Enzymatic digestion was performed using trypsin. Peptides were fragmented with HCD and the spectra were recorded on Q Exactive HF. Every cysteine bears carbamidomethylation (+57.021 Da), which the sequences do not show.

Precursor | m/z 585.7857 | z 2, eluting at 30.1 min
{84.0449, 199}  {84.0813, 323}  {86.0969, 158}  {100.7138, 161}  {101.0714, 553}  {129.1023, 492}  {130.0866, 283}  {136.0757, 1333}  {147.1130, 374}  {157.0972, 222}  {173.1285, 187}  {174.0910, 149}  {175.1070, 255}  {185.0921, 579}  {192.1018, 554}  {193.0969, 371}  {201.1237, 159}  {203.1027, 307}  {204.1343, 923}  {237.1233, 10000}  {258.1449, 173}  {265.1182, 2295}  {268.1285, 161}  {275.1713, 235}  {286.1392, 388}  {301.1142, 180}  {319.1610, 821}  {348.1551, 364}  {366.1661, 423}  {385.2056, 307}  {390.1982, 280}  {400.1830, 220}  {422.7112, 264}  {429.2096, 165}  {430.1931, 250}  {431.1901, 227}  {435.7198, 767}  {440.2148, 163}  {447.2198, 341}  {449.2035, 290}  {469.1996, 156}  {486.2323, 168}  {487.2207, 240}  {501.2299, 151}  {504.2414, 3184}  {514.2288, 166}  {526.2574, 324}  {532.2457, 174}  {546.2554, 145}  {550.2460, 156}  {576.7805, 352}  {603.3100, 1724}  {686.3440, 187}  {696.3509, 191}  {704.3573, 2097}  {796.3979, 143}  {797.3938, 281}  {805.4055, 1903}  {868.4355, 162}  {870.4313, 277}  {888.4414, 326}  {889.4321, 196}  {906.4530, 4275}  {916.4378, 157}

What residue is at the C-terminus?
It is lysine (K).

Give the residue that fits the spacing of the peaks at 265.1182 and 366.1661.
A difference of 101.0479 is observed; it matches threonine (T), residue mass 101.0477.

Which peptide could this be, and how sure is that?
* TYTTTVGQDGK (99%)

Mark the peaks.
| m/z | ion |
|---|---|
| 237.1233 | a2+ |
| 906.4530 | y9+ |
| 504.2414 | y5+ |
| 265.1182 | b2+ |
| 704.3573 | y7+ |
| 805.4055 | y8+ |
| 603.3100 | y6+ |
| 136.0757 | immonium Y |
| 204.1343 | y2+ |
| 319.1610 | y3+ |
| 185.0921 | int TT-H2O |
| 101.0714 | immonium Q |
| 129.1023 | y1-H2O+ |
| 366.1661 | b3+ |
| 147.1130 | y1+ |
| 348.1551 | b3-H2O+ |
| 576.7805 | precursor-H2O++ |
| 447.2198 | y4+ |
| 888.4414 | y9-H2O+ |
| 526.2574 | y10-H2O++ |
| 84.0813 | immonium K-NH3 |
| 203.1027 | int TT |
| 449.2035 | b4-H2O+ |
| 130.0866 | y1-NH3+ |
| 175.1070 | int TT-CO |
| 430.1931 | y4-NH3+ |
| 157.0972 | int VG |
| 400.1830 | int VGQD |
| 84.0449 | immonium Q-NH3 |
| 889.4321 | y9-NH3+ |
| 173.1285 | int TV-CO |
| 686.3440 | y7-H2O+ |
| 301.1142 | int GQD |
| 258.1449 | int TVG |
| 486.2323 | y5-H2O+ |
| 429.2096 | y4-H2O+ |
| 201.1237 | int TV |
| 550.2460 | b5-H2O+ |